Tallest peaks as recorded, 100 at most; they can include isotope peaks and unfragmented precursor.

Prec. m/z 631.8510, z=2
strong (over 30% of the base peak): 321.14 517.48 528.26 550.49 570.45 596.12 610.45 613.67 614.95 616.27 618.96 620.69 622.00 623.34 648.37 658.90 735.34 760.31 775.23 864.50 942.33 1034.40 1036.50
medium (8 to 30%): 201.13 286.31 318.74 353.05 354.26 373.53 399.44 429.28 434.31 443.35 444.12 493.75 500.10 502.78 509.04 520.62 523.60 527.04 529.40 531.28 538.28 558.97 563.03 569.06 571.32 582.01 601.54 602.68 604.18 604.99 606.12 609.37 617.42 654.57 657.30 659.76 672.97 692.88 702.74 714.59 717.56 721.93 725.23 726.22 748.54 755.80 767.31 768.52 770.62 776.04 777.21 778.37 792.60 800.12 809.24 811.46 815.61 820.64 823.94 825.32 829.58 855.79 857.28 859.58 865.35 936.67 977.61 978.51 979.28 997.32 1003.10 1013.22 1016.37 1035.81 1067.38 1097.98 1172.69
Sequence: DLGLESTLISSK (confidence 99%)
Modifications: none; Chemical formula: C54H95N13O21; Calculated mass: 1261.6765 Da; Precursor mass error: +8.6 ppm; Explained intensity: 20%; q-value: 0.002; From protein: Rho guanine nucleotide exchange factor 12 (ARHGEF12, Q9NZN5); Organism: Homo sapiens; Precursor neutral mass: 1261.687 Da
Annotated peaks: 321.14 y3 | 434.31 y4 | 648.37 y6 | 735.34 y7 | 864.50 y8 | 977.61 y9 | 1034.40 y10 | 528.26 b5 | 942.33 b9 | 201.13 a2 | 865.35 y8 M+1 | 978.51 y9 M+1

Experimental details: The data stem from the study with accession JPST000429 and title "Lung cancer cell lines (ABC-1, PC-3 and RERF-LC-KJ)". The sample analysed here came from Homo sapiens. Sample details: strain: ABC-1; material: cells; health: lung adenocarcinoma. The proteins were cleaved with trypsin. Instrument: LTQ Orbitrap, CID. Fragments were measured at unit resolution, so match them within 0.5 m/z.